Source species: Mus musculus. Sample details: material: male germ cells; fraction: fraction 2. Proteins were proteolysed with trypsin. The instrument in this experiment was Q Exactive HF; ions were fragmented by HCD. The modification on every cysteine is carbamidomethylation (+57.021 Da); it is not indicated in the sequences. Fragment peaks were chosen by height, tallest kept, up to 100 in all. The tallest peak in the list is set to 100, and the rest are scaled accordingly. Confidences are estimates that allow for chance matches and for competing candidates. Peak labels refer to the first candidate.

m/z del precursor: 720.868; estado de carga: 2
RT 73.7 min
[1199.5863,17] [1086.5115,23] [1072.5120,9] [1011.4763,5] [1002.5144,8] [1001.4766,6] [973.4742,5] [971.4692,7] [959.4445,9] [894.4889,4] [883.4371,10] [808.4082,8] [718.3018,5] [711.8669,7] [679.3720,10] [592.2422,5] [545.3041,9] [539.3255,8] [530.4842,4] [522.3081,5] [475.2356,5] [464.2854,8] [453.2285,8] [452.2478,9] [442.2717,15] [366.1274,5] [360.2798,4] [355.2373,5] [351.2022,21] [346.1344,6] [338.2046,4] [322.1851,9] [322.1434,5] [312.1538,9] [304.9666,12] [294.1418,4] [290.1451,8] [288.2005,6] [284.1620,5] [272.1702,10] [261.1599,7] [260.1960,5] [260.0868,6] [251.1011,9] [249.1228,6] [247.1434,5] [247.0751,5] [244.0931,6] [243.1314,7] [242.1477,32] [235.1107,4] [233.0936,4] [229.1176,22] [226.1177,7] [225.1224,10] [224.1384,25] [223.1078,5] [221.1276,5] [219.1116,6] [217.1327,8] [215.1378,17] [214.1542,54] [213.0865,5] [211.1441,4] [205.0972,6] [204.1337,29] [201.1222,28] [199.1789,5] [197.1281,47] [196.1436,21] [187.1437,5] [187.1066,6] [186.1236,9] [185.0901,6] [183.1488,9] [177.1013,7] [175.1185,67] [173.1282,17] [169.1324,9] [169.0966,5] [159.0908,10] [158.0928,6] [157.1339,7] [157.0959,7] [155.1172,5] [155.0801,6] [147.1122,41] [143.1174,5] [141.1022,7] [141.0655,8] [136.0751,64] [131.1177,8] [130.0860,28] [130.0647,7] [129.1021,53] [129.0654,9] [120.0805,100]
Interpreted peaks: 147.1122 y1 +K; 204.1337 y2 +G; 351.2022 y3 +F; 464.2854 y4 +L; 679.3720 y6 +SQ; 808.4082 y7 +E; 971.4692 y8 +Y; 1086.5115 y9 +D; 1199.5863 y10 +I; 242.1477 b2 +QL; 355.2373 b3 +I; 129.1021 y1-H2O; 130.0860 y1-NH3; 186.1236 y2-H2O; 187.1066 y2-NH3; 224.1384 b2-H2O; 225.1224 b2-NH3; 338.2046 b3-NH3; 452.2478 b4-H2O; 453.2285 b4-NH3; 959.4445 b8-H2O; 1072.5120 b9-H2O; 214.1542 a2; 711.8669 precursor-H2O++; 177.1013 internal FG-CO; 201.1222 internal ID-CO; 205.0972 internal FG; 229.1176 internal ID; 261.1599 internal LF; 120.0805 immonium F; 136.0751 immonium Y
Peptide call: QLIDYESQLFGK (almost certain)
Mods: none
Molecular formula: C66H101N15O21
Explained intensity: 54%
Protein match: Dual specificity protein phosphatase 14 (Dusp14, Q9JLY7)
Organism: Mus musculus